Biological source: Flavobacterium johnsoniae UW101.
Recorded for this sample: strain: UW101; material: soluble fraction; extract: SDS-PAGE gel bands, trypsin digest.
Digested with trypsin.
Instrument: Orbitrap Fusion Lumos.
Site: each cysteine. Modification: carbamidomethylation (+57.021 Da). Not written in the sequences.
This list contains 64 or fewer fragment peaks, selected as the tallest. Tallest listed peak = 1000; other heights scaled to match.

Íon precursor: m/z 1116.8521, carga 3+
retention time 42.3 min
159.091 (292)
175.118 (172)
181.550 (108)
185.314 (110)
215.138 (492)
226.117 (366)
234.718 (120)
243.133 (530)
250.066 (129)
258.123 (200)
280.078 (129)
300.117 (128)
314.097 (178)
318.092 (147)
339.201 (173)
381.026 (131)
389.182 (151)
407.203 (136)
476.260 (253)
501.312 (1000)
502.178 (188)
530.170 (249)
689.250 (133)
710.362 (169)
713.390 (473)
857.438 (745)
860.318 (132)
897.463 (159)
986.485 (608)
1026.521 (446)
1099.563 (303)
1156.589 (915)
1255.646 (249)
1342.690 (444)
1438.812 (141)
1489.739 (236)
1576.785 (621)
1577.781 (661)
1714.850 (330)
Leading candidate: IESDDTTDAWYPQLHSFSVGLEGSPDLAAAR (prob. 0.90)
Modified residues: none | Molecular formula: C147H218N38O52 | Calculated mass: 3347.5582 Da | Mass error: -7.1 ppm | Matched intensity: 80% | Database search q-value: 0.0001 | Source protein: asparagine synthase (glutamine-hydrolyzing) (Fjoh_2251, A5FHN9) | Location: 255-285 | Protein's organism: Flavobacterium johnsoniae | Neutral mass: 3347.534 Da | Residues the ladder does not order: I1-E2, S3-Y11, P12-H15, G23-S24, P25-D26, L27-A30
Fragment assignments:
159.091 (292) [Imm-W]
175.118 (172) [y1]
181.550 (108) [?]
185.314 (110) [?]
215.138 (492) [a2]
226.117 (366) [internal-PQ]
234.718 (120) [?]
243.133 (530) [b2]
250.066 (129) [?]
258.123 (200) [internal-AW]
280.078 (129) [?]
300.117 (128) [internal-SPD]
314.097 (178) [?]
318.092 (147) [internal-SDD]
339.201 (173) [internal-PQL]
381.026 (131) [?]
389.182 (151) [internal-YPQ]
407.203 (136) [?]
476.260 (253) [internal-PQLH]
501.312 (1000) [y5]
502.178 (188) [?]
530.170 (249) [?]
689.250 (133) [?]
710.362 (169) [internal-PQLHSF]
713.390 (473) [y7]
857.438 (745) [y9]
860.318 (132) [?]
897.463 (159) [?]
986.485 (608) [y10]
1026.521 (446) [y20^2]
1099.563 (303) [y11]
1156.589 (915) [y12]
1255.646 (249) [y13]
1342.690 (444) [y14]
1438.812 (141) [?]
1489.739 (236) [y15]
1576.785 (621) [y16]
1577.781 (661) [y16 13C]
1714.850 (330) [?]